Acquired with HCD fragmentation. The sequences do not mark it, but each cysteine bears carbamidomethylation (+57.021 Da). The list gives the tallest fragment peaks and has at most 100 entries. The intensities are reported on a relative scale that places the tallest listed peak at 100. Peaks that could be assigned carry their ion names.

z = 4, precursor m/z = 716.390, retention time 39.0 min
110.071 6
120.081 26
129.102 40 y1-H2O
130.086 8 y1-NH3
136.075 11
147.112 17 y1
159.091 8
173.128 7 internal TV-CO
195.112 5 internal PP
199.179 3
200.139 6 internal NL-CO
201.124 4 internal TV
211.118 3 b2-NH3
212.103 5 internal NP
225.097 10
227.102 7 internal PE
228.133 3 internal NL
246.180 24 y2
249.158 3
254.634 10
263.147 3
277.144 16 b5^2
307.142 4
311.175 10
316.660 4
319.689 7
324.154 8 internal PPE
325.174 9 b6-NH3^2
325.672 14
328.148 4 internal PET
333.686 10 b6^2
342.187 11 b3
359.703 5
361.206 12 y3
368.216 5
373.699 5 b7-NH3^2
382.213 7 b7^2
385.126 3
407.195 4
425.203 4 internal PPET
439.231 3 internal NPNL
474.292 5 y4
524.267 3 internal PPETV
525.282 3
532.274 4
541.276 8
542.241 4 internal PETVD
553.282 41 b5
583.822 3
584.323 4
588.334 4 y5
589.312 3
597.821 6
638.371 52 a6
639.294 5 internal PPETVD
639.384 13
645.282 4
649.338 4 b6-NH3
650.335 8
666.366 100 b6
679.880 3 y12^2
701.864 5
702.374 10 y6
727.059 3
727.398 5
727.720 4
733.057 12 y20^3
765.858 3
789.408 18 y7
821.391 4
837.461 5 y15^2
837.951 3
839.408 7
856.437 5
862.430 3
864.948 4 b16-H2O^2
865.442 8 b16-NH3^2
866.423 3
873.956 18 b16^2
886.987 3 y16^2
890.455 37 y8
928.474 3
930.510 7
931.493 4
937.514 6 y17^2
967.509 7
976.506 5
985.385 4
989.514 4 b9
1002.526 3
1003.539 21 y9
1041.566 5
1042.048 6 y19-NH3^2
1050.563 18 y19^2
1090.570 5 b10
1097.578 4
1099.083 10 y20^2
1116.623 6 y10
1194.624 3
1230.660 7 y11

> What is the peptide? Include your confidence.
1. ARNPNLPPETVDSLKNILTSNNIDVK: 99%

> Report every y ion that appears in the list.
y1, y2, y3, y4, y5, y6, y7, y8, y9, y10, y11, y12, y15, y16, y17, y19 and y20.

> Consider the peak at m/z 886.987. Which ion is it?
m/z 886.987, ion y16^2, the last 16 residues (VDSLKNILTSNNIDVK), charge 2+.

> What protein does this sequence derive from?
Apolipoprotein D (APOD, P05090), residues 150 to 175.

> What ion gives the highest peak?
The ion b6 accounts for m/z 666.366: the first 6 residues (ARNPNL), charge 1+.